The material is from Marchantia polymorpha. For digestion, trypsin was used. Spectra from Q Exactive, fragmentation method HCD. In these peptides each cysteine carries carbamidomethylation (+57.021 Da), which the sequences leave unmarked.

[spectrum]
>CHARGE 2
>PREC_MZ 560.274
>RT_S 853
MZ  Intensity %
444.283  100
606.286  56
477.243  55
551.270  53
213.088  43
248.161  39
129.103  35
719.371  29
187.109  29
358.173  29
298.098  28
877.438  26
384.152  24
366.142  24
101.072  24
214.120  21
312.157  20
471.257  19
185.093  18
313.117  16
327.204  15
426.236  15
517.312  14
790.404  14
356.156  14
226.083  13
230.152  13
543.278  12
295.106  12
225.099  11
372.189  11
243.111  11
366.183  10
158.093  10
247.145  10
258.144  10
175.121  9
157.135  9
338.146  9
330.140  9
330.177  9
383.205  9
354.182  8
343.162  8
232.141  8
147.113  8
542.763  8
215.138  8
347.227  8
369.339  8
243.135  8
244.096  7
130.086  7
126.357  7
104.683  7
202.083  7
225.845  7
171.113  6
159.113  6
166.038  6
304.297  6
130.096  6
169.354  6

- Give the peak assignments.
  175.12	y1 +R
232.14	y2 +G
477.24	y5 +GTS
606.29	y6 +E
719.37	y7 +L
790.40	y8 +A
877.44	y9 +S
243.11	b2 +QN
330.14	b3 +S
158.09	y1-NH3
225.10	b2-H2O
226.08	b2-NH3
313.12	b3-NH3
384.15	b4-NH3
101.07	a1
551.27	p-H2O 2+

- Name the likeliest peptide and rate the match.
  QNSALEGTSGR 99%

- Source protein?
  Uncharacterized protein (Mp_1g18680, A0AAF6ARM8), residues 717 to 727 (not unique: other genes encoding it, 1).

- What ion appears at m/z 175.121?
  Peak at m/z 175.121, assigned y1: the last residue (R), charge 1+.